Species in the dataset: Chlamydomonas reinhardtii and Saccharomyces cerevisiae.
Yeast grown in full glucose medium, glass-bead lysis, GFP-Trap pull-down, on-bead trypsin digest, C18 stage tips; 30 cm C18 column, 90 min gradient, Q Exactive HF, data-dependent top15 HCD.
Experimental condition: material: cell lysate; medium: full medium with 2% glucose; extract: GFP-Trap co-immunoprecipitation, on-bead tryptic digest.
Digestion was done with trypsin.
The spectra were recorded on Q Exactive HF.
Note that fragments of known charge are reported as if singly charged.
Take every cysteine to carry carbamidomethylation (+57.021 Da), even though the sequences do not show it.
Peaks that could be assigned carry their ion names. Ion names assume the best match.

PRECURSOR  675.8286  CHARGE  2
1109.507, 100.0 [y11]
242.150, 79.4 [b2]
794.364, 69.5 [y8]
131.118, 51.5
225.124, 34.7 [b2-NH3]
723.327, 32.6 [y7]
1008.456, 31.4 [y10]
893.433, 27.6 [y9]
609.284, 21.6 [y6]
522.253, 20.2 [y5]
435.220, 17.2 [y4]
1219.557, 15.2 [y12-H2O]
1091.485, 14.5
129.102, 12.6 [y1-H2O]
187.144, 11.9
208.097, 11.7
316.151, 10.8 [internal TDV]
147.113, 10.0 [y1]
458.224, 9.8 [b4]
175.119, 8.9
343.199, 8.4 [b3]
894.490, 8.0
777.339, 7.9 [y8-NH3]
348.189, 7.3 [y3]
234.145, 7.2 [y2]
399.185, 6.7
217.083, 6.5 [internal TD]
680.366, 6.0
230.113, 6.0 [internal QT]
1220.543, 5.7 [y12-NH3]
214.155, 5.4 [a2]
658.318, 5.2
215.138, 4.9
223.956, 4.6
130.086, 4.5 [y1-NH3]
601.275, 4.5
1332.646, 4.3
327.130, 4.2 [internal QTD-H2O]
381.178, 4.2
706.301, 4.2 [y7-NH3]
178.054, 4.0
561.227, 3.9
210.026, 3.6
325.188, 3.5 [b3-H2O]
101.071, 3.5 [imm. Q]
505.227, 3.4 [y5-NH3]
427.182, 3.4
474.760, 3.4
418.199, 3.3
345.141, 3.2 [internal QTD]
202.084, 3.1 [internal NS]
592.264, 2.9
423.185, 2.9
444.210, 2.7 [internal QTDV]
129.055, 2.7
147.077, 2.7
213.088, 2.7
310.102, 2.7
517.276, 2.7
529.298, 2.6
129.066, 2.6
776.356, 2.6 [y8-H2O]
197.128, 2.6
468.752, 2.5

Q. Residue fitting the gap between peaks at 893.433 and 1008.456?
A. For a gap of 115.023, the match is aspartate (D), with residue mass 115.027.

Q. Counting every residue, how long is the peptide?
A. 13 amino acid residues.

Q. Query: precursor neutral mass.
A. The value is 1349.643 Da, the product of (m/z − 1.00728) and 2.

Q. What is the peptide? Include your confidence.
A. LQTDVANSSSNSK
Posterior probability: 0.99
Not ruled out: none in contention

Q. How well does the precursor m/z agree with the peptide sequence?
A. The deviation from the calculated m/z of 675.8284 is +0.3 ppm.

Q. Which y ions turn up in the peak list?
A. y1, y2, y3, y4, y5, y6, y7, y8, y9, y10 and y11.